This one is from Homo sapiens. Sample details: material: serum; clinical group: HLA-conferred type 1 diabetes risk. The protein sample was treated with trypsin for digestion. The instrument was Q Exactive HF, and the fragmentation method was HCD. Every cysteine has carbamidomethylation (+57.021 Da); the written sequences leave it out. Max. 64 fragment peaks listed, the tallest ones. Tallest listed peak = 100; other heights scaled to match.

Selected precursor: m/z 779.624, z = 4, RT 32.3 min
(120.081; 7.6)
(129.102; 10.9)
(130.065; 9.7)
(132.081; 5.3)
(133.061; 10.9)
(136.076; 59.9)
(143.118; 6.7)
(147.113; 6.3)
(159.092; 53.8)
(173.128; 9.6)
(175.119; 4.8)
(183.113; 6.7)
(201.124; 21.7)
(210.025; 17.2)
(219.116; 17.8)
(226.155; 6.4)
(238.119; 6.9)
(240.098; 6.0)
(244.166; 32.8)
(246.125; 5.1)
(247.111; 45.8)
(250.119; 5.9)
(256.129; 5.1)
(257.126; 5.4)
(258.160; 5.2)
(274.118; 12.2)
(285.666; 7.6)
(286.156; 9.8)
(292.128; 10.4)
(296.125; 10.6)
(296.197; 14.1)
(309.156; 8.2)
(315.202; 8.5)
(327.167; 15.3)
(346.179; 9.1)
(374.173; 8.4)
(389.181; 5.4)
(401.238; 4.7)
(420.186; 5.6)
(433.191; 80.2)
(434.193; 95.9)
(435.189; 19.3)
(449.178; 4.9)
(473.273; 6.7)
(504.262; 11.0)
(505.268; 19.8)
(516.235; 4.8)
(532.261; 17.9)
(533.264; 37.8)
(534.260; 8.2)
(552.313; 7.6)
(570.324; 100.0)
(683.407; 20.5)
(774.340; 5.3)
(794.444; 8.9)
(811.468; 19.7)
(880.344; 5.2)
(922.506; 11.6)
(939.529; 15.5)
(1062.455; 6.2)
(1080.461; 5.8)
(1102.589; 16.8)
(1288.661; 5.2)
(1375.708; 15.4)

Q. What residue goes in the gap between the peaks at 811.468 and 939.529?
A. Measured gap 128.061 versus residue mass 128.059: a match to glutamine (Q).

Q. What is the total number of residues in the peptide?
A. It contains 29 residues.

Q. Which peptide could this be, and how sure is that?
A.
  VTISCSGSSSNIGNNYVSWYQQLPGTAPK (confident, 99%)

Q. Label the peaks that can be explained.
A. y6 570.324, immonium Y 136.076, immonium W 159.092, y2 244.166, b2 201.124, y7 683.407, y8 811.468, y10 1102.589, y9 939.529, y12 1375.708, internal PGTA 327.167, b3-H2O 296.197, internal SW 274.118, y9-NH3 922.506, y1-H2O 129.102, internal YQ 292.128, a2 173.128, y8-NH3 794.444, y3 315.202, y6^2+ 285.666, y6-H2O 552.313, internal PGT-H2O 238.119, y5 473.273, b2-H2O 183.113, y2-H2O 226.155, y1 147.113, b11-H2O 1062.455, b11 1080.461, internal YQQ 420.186, internal QQ 257.126, b8-H2O 774.340, y11 1288.661, internal PGT 256.129, internal SW-CO 246.125, internal GNNY 449.178, b4 401.238

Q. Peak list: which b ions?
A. b2, b4 and b11.

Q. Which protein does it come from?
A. Immunoglobulin lambda variable 1-51 (IGLV1-51, P01701), residues 37 to 65.

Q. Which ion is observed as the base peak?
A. The peak at m/z 570.324 is assigned to y6, which represents the last 6 residues (PGTAPK), charge 1+.

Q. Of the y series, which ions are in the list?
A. y1, y2, y3, y5, y6, y7, y8, y9, y10, y11 and y12.